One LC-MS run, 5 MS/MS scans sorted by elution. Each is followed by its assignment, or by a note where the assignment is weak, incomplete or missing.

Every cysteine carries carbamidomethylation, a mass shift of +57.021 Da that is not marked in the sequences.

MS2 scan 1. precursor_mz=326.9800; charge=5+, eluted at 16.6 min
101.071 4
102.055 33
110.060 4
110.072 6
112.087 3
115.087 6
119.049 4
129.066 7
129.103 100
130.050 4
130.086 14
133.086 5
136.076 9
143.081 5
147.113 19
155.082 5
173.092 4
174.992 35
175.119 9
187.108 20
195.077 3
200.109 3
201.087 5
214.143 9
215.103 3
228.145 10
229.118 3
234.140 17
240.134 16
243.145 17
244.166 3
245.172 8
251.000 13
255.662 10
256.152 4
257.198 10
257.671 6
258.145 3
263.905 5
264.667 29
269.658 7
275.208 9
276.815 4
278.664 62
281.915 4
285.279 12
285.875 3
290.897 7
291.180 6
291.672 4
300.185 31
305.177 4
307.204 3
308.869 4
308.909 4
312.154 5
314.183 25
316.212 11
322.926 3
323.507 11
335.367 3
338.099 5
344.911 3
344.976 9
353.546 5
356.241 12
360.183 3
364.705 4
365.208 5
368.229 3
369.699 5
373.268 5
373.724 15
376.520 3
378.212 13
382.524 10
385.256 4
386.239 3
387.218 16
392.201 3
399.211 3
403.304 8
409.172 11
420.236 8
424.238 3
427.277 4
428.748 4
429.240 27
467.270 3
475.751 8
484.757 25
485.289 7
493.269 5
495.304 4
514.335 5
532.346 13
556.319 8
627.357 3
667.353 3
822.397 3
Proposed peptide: RAKEAAEQ[Deamidated]DVEKKK, 95%
Explained peaks:
102.055 → imm. E
112.087 → imm. R-NH3
129.103 → y1-H2O
130.086 → y1-NH3
147.113 → y1
228.145 → b2
234.140 → b4-H2O 2+
243.145 → b4 2+
257.198 → y2-H2O
257.671 → y4-H2O 2+
269.658 → b5-H2O 2+
275.208 → y2
278.664 → b5 2+
305.177 → b6-H2O 2+
307.204 → y5-H2O 2+
314.183 → b6 2+
316.212 → y5 2+
356.241 → b3
365.208 → y6-NH3 2+
368.229 → int EKK-H2O
369.699 → b7-H2O 2+
373.724 → y6 2+
386.239 → int EKK
403.304 → y3
429.240 → y7-H2O 2+
467.270 → b4-H2O
514.335 → y4-H2O
532.346 → y4
556.319 → b5
627.357 → b6

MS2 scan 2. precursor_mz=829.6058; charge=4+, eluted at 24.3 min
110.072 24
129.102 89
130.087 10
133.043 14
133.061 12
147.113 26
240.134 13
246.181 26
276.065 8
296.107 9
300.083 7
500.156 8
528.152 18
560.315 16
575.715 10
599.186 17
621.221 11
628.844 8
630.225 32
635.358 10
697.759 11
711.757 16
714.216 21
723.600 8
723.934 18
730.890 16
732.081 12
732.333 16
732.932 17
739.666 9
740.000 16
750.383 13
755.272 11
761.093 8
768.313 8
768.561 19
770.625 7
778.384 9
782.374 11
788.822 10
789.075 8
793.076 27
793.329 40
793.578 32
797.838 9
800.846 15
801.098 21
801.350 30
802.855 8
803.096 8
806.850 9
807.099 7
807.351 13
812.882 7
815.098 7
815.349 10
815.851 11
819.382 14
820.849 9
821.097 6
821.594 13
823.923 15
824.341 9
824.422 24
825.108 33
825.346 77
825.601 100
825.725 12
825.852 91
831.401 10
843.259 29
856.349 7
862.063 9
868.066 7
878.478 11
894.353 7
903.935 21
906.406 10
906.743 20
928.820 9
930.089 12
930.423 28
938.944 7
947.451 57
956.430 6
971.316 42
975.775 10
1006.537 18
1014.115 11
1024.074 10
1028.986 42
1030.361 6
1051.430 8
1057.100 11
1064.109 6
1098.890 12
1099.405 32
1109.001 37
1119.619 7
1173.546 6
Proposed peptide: DCDHADEQKCYSCGEFGHIQKDCTKVK, 99%
Explained peaks:
110.072 → imm. H
129.102 → y1-H2O
130.087 → y1-NH3
133.043 → imm. C(cam)
147.113 → y1
246.181 → y2
276.065 → b2
500.156 → a4
528.152 → b4
560.315 → y9 2+
599.186 → b5
621.221 → b10-H2O 2+
628.844 → y10 2+
630.225 → b10 2+
635.358 → y5
711.757 → b11 2+
714.216 → b6
730.890 → y12 2+
732.081 → y24 4+
732.333 → y24 4+ isotope
732.932 → b18 3+
739.666 → y18 3+
740.000 → y18 3+ isotope
750.383 → y6
755.272 → b12 2+
770.625 → b19 3+
800.846 → y26 4+
801.098 → y26 4+ isotope
801.350 → y26 4+ 2nd isotope
823.923 → y14 2+
824.422 → y14 2+ isotope
825.108 → precursor-H2O 4+
825.346 → precursor-NH3 4+
825.601 → precursor-NH3 4+ isotope
825.852 → precursor-NH3 4+ 2nd isotope
843.259 → b7
868.066 → y21 3+
878.478 → y7
894.353 → b22 3+
903.935 → y15 2+
906.406 → y22 3+
906.743 → y22 3+ isotope
930.089 → y23 3+
930.423 → y23 3+ isotope
938.944 → y16-NH3 2+
947.451 → y16 2+
971.316 → b8
975.775 → y24 3+
1006.537 → y8
1014.115 → y25 3+
1024.074 → b25 3+
1028.986 → y17 2+
1030.361 → b17 2+
1057.100 → b26 3+
1098.890 → b18 2+
1099.405 → b9
1109.001 → y18 2+
1119.619 → y9

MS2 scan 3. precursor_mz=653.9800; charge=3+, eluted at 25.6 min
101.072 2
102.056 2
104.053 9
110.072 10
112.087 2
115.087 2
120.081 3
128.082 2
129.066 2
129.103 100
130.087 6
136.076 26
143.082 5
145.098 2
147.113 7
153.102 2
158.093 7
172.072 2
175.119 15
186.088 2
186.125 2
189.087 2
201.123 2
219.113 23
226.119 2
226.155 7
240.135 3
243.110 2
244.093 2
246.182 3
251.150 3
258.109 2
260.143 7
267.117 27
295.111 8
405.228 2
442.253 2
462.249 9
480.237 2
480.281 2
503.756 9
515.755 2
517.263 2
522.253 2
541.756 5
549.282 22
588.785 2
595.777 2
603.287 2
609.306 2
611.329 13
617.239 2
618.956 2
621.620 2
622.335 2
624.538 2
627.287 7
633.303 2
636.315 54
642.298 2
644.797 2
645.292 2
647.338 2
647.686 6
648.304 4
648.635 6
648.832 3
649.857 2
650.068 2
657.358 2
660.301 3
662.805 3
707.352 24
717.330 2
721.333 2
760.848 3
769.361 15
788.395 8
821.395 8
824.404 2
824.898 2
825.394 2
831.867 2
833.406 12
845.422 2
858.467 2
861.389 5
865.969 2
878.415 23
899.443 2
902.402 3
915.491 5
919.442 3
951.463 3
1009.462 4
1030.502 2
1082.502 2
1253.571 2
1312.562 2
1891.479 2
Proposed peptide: YMKPKDTSMGNASSGMVR, 90%
Explained peaks:
104.053 → imm. M
112.087 → imm. R-NH3
136.076 → imm. Y
158.093 → y1-NH3
172.072 → int GN
175.119 → y1
186.088 → int NA
189.087 → int TS
226.155 → int KP
243.110 → int GNA
260.143 → int MK
267.117 → a2
295.111 → b2
405.228 → y3
462.249 → y4
541.756 → b9 2+
549.282 → y5
627.287 → b11 2+
636.315 → y6
648.304 → precursor-NH3 3+
648.635 → precursor-NH3 3+ isotope
660.301 → int PKDTSM
662.805 → b12 2+
707.352 → y7
760.848 → y15-NH3 2+
769.361 → y15 2+
821.395 → y8
824.404 → y16-H2O 2+
824.898 → y16-NH3 2+
825.394 → y16-NH3 2+ isotope
833.406 → y16 2+
861.389 → y9-NH3
878.415 → y9
951.463 → b8
1009.462 → y10
1082.502 → b9
1253.571 → b11
1312.562 → y13

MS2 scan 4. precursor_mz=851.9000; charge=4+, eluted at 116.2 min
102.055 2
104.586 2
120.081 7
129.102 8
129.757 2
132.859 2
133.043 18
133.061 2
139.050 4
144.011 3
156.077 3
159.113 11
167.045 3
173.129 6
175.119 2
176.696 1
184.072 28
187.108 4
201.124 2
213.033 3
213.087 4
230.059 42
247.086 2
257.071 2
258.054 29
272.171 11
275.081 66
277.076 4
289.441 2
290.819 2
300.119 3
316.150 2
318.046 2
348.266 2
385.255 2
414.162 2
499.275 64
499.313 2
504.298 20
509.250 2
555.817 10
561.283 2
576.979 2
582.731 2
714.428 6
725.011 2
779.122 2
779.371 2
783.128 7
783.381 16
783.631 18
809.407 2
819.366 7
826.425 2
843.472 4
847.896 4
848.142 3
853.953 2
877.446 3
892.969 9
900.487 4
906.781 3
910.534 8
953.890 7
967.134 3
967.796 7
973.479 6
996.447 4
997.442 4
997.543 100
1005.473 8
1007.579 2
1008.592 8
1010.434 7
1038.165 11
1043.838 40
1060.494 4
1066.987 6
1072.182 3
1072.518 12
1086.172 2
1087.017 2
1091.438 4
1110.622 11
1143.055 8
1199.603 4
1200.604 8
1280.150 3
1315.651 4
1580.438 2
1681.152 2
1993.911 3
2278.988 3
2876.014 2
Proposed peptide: CNPDSNSANCLEEKGPMFELLPGESNKIPR at M+1, 60%; or CNPDSNSAN[Deamidated]CLEEKGPMFELLPGESNKIPR, 30%
Either deamidation, or the instrument picked a heavier isotope.
Explained peaks (top candidate):
102.055 → imm. E
120.081 → imm. F
133.043 → a1
175.119 → y1
213.087 → int PD
247.086 → a2
257.071 → b2-H2O
258.054 → b2-NH3
272.171 → y2
275.081 → b2
300.119 → int PDS
385.255 → y3
414.162 → int NPDS
499.275 → y9 2+
555.817 → y10 2+
714.428 → y6
783.128 → y28 4+
783.381 → y28 4+ isotope
783.631 → y28 4+ 2nd isotope
843.472 → y7
892.969 → y16 2+
900.487 → y8
997.543 → y9
1043.838 → y28 3+
1110.622 → y10

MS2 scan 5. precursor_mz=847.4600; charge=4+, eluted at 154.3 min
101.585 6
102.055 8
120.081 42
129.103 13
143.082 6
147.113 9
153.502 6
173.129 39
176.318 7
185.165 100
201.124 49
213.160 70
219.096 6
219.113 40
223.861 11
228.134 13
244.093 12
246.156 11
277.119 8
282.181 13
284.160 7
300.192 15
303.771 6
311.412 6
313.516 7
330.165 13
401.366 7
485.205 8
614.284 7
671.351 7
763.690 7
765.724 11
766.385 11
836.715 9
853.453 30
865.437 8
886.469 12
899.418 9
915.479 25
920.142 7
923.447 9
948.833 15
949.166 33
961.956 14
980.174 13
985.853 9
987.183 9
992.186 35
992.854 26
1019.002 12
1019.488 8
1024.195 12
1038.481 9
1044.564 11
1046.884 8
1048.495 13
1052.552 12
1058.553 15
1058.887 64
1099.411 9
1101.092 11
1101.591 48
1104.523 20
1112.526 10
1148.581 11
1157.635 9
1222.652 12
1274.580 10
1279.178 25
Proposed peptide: VLSLETSVNELNSQLNESKEKVSQLDIQIK at M+1, 90%
Explained peaks:
102.055 → imm. E
129.103 → y1-H2O
147.113 → y1
185.165 → a2
213.160 → b2
282.181 → b3-H2O
300.192 → b3
330.165 → int SLE
948.833 → y25 3+
949.166 → y25 3+ isotope
1058.553 → y28 3+
1058.887 → y28 3+ isotope
1101.092 → y19 2+
1101.591 → y19 2+ isotope
1157.635 → y20 2+
1279.178 → y22 2+

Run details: Organism of origin: Homo sapiens. Experimental condition: strain: K562; material: cytoplasmic fraction; extract: total protein; method: nanoLC-MS/MS Q Exactive Plus, data-dependent. The digesting enzyme was trypsin. Peptide fragmentation: HCD.